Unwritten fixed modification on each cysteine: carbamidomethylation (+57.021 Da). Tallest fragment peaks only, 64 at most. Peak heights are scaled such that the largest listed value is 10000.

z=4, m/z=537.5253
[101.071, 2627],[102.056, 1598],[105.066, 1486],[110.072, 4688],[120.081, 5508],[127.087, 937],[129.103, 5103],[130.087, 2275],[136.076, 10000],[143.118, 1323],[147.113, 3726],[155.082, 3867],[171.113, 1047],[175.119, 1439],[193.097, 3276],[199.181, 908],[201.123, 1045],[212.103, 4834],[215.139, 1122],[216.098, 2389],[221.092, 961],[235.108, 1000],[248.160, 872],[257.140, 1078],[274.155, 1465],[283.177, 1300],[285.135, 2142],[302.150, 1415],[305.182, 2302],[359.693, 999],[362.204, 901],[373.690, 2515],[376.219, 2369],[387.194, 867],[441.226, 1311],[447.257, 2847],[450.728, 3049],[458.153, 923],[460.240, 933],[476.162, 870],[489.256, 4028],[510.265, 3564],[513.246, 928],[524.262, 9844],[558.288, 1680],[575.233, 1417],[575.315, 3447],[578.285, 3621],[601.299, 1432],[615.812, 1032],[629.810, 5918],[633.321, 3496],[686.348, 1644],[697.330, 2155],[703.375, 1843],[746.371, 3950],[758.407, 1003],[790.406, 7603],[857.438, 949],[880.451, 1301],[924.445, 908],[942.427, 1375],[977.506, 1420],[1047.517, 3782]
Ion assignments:
101.071	Q immonium
110.072	H immonium
120.081	F immonium
127.087	int PG-CO
129.103	y(1)-H2O
130.087	y(1)-NH3
147.113	y(1)
155.082	int PG
212.103	int PGG
216.098	int SQ
248.160	y(2)
257.140	a(2)
285.135	b(2)
302.150	int PGF
305.182	y(3)
373.690	b(7)(2+)
376.219	y(4)
387.194	y(8)-NH3(2+)
441.226	b(4)
447.257	y(5)
450.728	b(9)(2+)
513.246	int PGFPGG
524.262	b(10)(2+)
558.288	y(6)-NH3
575.315	y(6)
578.285	b(5)
601.299	b(12)(2+)
615.812	y(13)-NH3(2+)
629.810	b(13)(2+)
686.348	y(7)-NH3
703.375	y(7)
746.371	b(7)
790.406	y(8)
1047.517	b(10)
Top hit: HFGVHPAPGFPGGVSQQAAGTK (firm)
Modified residues: none
Elemental formula: C97H143N29O27
Mass error: +0.6 ppm
Share of listed intensity explained: 66%
Protein's organism: Homo sapiens
Precursor neutral mass: 2146.072 Da
Order taken from the database: H1-F2, G3-V4, P6-A7, P8-G9, P11-G12

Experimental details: The biological source of the sample is Homo sapiens. The digest was prepared with trypsin. Peptides were fragmented with HCD.